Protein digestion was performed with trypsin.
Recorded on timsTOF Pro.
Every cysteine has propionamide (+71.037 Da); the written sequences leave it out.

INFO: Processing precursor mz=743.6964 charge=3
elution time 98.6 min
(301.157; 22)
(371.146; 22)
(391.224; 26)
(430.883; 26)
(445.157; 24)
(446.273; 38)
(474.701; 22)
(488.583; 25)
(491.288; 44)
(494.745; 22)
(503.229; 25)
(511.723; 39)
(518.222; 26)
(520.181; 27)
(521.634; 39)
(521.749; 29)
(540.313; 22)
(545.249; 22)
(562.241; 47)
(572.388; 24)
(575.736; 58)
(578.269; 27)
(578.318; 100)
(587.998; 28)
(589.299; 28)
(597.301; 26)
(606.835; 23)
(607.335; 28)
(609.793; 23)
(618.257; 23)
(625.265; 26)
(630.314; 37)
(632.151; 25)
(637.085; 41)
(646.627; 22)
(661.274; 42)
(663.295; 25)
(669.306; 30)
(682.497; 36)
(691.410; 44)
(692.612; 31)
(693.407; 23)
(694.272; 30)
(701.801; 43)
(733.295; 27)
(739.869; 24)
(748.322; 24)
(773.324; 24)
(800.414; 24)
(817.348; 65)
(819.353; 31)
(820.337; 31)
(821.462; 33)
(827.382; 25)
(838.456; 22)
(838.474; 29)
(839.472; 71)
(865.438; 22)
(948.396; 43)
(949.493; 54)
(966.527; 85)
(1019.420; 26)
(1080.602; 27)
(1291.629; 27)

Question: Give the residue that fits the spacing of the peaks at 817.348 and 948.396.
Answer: The residue matching the gap of 131.048 is methionine (M), residue mass 131.040.

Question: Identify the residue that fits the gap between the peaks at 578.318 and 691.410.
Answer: Gap of 113.092 observed, consistent with residue mass 113.084 for leucine or isoleucine (L/I).

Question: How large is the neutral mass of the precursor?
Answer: Computed: 2228.067 Da. Method: (m/z − 1.00728) × 3.

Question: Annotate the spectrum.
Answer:
y6+: 578.318
y9+: 966.527
b8+: 817.348
y9-NH3+: 949.493
y7+: 691.410
y5+: 491.288
b9+: 948.396
y8+: 838.474
b10+: 1019.420
b6+: 618.257
y10++: 540.313

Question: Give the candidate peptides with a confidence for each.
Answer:
1) AMQDATAQMAMLQFISSGLSK | 99%

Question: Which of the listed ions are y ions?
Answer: y5, y6, y7, y8, y9 and y10.

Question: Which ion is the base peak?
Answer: You are looking at y6+ at m/z 578.318, which corresponds to the last 6 residues (SSGLSK), charge 1+.

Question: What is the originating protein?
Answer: Aconitate hydratase, mitochondrial (ACO2, Q99798), residues 97 to 117.

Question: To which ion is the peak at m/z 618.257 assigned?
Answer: m/z 618.257 is identified as b6+, representing the first 6 residues (AMQDAT), charge 1+.